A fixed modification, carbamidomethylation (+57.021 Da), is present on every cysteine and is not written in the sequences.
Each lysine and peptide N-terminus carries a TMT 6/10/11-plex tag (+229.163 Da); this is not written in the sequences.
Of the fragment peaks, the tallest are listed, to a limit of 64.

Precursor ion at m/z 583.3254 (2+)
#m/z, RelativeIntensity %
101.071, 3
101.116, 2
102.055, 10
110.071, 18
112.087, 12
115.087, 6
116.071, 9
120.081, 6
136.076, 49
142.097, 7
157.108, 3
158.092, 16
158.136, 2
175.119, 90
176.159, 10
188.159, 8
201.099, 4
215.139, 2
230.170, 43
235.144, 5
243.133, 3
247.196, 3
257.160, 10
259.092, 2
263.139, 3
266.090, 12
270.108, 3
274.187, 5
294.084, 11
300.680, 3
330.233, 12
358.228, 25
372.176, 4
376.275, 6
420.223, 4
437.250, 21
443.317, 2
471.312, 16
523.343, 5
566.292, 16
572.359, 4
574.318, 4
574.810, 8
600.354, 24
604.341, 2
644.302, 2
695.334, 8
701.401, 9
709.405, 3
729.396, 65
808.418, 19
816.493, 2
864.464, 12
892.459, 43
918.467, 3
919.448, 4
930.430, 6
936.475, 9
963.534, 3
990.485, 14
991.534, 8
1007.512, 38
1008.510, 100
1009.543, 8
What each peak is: 175.119 y1; 274.187 y2; 437.250 y3; 566.292 y4; 695.334 y5; 808.418 y6; 358.228 b1; 471.312 b2; 600.354 b3; 729.396 b4; 892.459 b5; 991.534 b6; 157.108 y1-H2O; 158.092 y1-NH3; 257.160 y2-NH3; 420.223 y3-NH3; 330.233 a1; 443.317 a2; 572.359 a3; 701.401 a4; 864.464 a5; 963.534 a6; 574.318 precursor-H2O²⁺; 574.810 precursor-NH3²⁺; 215.139 LE-CO internal; 235.144 YV-CO internal; 243.133 LE internal; 259.092 EE internal; 263.139 YV internal; 372.176 LEE internal; 101.071 immonium Q; 102.055 immonium E; 112.087 immonium R-NH3; 136.076 immonium Y; 230.170 intact tag
Potential peptides:
1) QLEEYVR - confident, 99%
Modifications: only the fixed ones; Calculated monoisotopic mass: 1164.6342 Da; Intensity explained: 65%; Bond coverage: 6 of 6; From protein: CAP N-terminal domain-containing protein (NEMVEDRAFT_v1g241879, A7S004); Protein positions: 221-227; Order taken from the database: none

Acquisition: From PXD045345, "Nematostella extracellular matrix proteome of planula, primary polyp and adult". The origin of the sample is Nematostella vectensis. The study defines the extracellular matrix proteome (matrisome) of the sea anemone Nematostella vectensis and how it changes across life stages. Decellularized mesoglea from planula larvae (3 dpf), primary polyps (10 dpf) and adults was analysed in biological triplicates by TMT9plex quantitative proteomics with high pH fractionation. Recorded for this sample: material: decellularized mesoglea (extracellular matrix). Proteolysis was carried out with trypsin. Data acquired on Q Exactive.